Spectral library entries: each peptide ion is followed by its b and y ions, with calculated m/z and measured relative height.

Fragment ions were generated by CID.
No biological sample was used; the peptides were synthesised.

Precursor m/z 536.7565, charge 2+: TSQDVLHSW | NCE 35
189.087 190 b2
205.097 420 y1
292.129 290 y2
317.146 60 b3
321.174 20 y5²⁺
391.196 10 b7²⁺
429.188 609 y3
432.173 200 b4
434.712 310 b8²⁺
442.717 999 y7²⁺
486.233 200 y8²⁺
542.272 290 y4
641.341 270 y5
644.325 200 b6
756.367 729 y6
781.384 220 b7
868.416 609 b8
884.426 599 y7
971.458 40 y8

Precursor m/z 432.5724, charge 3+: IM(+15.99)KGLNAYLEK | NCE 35
147.113 80 y1
261.127 80 b2
276.155 120 y2
276.655 40 y4²⁺
280.167 20 b5²⁺
312.174 50 y5²⁺
337.189 10 b6²⁺
369.195 70 y6²⁺
372.707 60 b7²⁺
389.239 370 y3
425.737 10 y7²⁺
446.243 100 b4
454.248 50 y8²⁺
510.781 50 b9²⁺
518.295 579 y9²⁺
552.303 519 y4
559.327 240 b5
575.302 40 b10²⁺
591.813 999 y10²⁺
623.340 370 y5
673.370 30 b6
737.383 80 y6
744.407 30 b7
907.488 60 y8
1020.555 10 b9

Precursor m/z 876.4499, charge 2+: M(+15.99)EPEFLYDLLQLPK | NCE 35
277.085 70 b2
357.250 120 y3
374.138 40 b3
485.308 150 y4
503.181 50 b4
598.392 120 y5
650.249 150 b5
711.476 100 y6
738.411 999 y12²⁺
763.333 240 b6
802.932 10 y13²⁺
826.503 260 y7
926.396 130 b7
989.567 559 y8
1041.423 60 b8
1102.651 360 y9
1154.507 80 b9
1249.719 210 y10
1267.592 150 b10
1378.762 40 y11
1395.650 150 b11
1475.814 729 y12
1508.734 230 b12
1604.857 10 y13

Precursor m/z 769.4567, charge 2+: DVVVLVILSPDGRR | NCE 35
314.171 320 b3
331.220 30 y2
388.242 649 y3
413.239 300 b4
457.264 40 y8²⁺
503.268 20 y4
506.799 80 y9²⁺
526.324 639 b5
563.341 130 y10²⁺
600.321 50 y5
612.875 200 y11²⁺
625.392 569 b6
662.409 200 y12²⁺
682.401 30 b13²⁺
687.353 100 y6
711.943 999 y13²⁺
738.476 470 b7
800.437 60 y7
851.560 190 b8
913.521 70 y8
938.592 180 b9
1012.590 40 y9
1125.674 50 y10
1150.672 30 b11
1207.693 80 b12
1224.742 50 y11
1363.794 190 b13

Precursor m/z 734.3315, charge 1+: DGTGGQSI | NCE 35
274.103 28 b3
347.193 84 y3
388.146 84 b5
404.214 56 y4
461.235 253 y5
516.205 900 b6
562.283 281 y6
603.237 999 b7
619.305 113 y7

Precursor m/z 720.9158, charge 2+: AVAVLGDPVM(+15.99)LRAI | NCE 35
242.150 119 b3
341.218 179 b4
359.240 119 y3
408.244 45 y7²⁺
454.302 343 b5
465.758 60 y8²⁺
472.324 134 y4
494.268 75 y9²⁺
511.324 119 b6
550.810 134 y10²⁺
600.344 328 y11²⁺
619.360 388 y5
626.351 477 b7
635.863 283 y12²⁺
655.368 313 b13²⁺
685.397 194 y13²⁺
815.481 477 y7
822.472 134 b9
930.508 179 y8
969.507 149 b10
987.529 999 y9
1082.591 104 b11
1100.613 388 y10
1199.682 60 y11
1238.693 30 b12
1270.719 45 y12

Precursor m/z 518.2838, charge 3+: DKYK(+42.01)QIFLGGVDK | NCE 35
244.129 60 b2
262.140 20 y2
289.153 10 b4²⁺
294.671 80 y6²⁺
353.182 160 b5²⁺
361.208 10 y3
368.205 160 y7²⁺
409.724 440 b6²⁺
418.230 150 y4
424.747 90 y8²⁺
475.251 999 y5
483.258 709 b7²⁺
488.777 80 y9²⁺
539.800 909 b8²⁺
568.311 220 b9²⁺
577.298 70 b4
588.335 609 y6
596.822 30 b10²⁺
646.356 70 b11²⁺
655.361 40 y11²⁺
703.869 50 b12²⁺
705.357 230 b5
735.404 519 y7
818.441 220 b6
848.488 100 y8
965.509 120 b7
976.546 10 y9

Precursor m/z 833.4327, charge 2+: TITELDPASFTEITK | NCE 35
316.187 20 b3
361.245 20 y3
445.229 60 b4
490.287 20 y4
558.313 80 b5
591.335 70 y5
611.322 20 y11²⁺
673.340 360 b6
726.367 450 y13²⁺
738.403 70 y6
770.393 10 b7
825.435 80 y7
841.430 20 b8
896.472 30 y8
928.462 40 b9
993.525 999 y9
1075.531 30 b10
1108.552 689 y10
1176.578 30 b11
1221.636 230 y11
1305.621 30 b12
1350.679 70 y12
1418.705 60 b13
1451.726 130 y13
1519.753 30 b14

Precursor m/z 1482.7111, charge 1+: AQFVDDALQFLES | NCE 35
561.267 20 b5
623.304 30 y5
676.294 30 b6
736.388 30 y6
747.331 50 b7
807.425 20 y7
860.415 220 b8
988.473 300 b9
1037.479 20 y9
1135.542 639 b10
1136.547 90 y10
1248.626 689 b11
1283.615 40 y11
1377.668 999 b12

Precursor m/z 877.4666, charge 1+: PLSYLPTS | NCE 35
298.176 80 b3
304.150 100 y3
417.234 80 y4
461.239 240 b4
574.324 999 b5
580.298 20 y5
667.330 50 y6
671.376 240 b6
772.424 609 b7

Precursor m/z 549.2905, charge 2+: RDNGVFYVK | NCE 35
246.181 160 y2
272.135 50 b2
345.172 40 b6²⁺
386.178 10 b3
409.245 160 y3
426.704 50 b7²⁺
443.200 20 b4
476.238 10 b8²⁺
542.268 190 b5
556.313 70 y4
689.337 739 b6
712.403 10 y6
826.446 90 y7
852.400 999 b7
941.473 40 y8
951.468 969 b8